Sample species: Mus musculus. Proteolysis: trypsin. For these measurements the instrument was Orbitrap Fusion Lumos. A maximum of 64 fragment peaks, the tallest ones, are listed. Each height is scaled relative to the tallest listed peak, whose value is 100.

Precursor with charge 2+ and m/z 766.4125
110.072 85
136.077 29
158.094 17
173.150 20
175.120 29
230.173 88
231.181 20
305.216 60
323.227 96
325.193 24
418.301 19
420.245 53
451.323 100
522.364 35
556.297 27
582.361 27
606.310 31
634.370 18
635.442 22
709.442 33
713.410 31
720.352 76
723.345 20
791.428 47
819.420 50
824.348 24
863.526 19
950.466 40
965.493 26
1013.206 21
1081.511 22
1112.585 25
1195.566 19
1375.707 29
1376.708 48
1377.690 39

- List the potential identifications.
  [+304.2071]-DGENVMMK[+304.2071], 99%

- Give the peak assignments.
  y1 = 451.32, y2 = 582.36, y3 = 713.41, y7 = 1112.59, b1 = 420.25, b3 = 606.31, b4 = 720.35, b5 = 819.42, b6 = 950.47, b7 = 1081.51, a5 = 791.43, intact tag = 305.22

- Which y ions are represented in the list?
  y1, y2, y3 and y7.